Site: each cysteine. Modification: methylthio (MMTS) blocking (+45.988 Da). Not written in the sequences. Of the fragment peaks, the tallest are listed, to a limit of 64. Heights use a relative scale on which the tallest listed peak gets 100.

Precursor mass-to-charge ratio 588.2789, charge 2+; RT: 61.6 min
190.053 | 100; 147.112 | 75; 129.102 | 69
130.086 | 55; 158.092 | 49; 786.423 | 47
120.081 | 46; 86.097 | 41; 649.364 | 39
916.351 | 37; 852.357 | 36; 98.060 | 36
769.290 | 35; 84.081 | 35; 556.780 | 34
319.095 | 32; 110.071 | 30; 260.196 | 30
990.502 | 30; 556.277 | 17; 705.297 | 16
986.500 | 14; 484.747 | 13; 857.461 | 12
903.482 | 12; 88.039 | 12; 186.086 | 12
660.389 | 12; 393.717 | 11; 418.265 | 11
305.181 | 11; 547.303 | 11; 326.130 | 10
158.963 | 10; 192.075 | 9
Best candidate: (ac)-M(ox)EAHNQFLK
Confidence: 99%
Theoretical neutral mass: 1174.5441 Da; Explained intensity: 75%; Bond coverage: 7 of 8; Source protein: Ribonucleoside-diphosphate reductase small chain 2 (RNR4, P49723); Location: 1-9; Taxon: Saccharomyces cerevisiae; Measured neutral mass: 1174.543 Da; Stretches of unproven order: N5-Q6
Fragment matches: 84.081 Imm-K-17 | 86.097 Imm-L/I | 110.071 Imm-H | 120.081 Imm-F | 129.102 y1-18 | 130.086 y1-17 | 147.112 y1 | 190.053 b1 | 260.196 y2 | 319.095 b2 | 393.717 y6^2 | 484.747 y8-18^2 | 556.277 p-64^2 | 649.364 y5 | 705.297 b6-64 | 769.290 b6 | 786.423 y6 | 852.357 b7-64 | 857.461 y7 | 916.351 b7 | 986.500 y8

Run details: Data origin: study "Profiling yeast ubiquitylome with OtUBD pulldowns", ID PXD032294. The sample material stems from Saccharomyces cerevisiae. Sample conditions: material: whole cell lysate, affinity pulldown eluate; medium: YPD; time: mid-exponential phase. The proteins were cleaved with trypsin. Spectra were acquired on Q Exactive.